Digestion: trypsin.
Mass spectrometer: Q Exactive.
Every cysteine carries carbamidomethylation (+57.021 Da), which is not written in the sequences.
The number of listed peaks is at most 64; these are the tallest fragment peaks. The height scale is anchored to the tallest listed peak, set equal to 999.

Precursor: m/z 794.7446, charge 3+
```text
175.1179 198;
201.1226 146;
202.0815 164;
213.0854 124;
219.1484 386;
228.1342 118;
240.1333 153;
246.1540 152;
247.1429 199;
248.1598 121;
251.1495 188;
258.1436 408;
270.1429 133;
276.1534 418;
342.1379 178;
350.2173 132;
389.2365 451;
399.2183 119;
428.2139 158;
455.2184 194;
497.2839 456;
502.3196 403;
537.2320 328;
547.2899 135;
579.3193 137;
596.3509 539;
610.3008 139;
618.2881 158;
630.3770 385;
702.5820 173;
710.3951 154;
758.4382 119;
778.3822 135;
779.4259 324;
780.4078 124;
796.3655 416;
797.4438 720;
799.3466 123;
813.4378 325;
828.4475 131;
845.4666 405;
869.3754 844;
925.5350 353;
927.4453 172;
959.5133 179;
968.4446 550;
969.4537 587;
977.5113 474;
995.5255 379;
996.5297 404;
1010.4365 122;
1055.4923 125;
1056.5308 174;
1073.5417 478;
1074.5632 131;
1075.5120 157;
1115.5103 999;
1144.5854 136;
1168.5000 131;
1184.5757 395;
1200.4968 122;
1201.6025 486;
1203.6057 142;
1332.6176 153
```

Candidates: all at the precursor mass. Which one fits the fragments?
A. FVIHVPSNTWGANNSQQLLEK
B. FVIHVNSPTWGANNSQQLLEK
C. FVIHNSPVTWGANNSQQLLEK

Candidate B.

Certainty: firm, 99%
Peak identities: 276.1534 is y2, 389.2365 is y3, 502.3196 is y4, 630.3770 is y5, 758.4382 is y6, 845.4666 is y7, 959.5133 is y8, 1073.5417 is y9, 1144.5854 is y10, 1201.6025 is y11, 247.1429 is b2, 497.2839 is b4, 596.3509 is b5, 710.3951 is b6, 399.2183 is b7²⁺, 995.5255 is b9, 258.1436 is y2-H2O, 828.4475 is y7-NH3, 1056.5308 is y9-NH3, 1184.5757 is y11-NH3, 780.4078 is b7-NH3, 977.5113 is b9-H2O, 219.1484 is a2, 202.0815 is internal NS, 251.1495 is internal IH, 350.2173 is internal VIH, 996.5297 is b9+i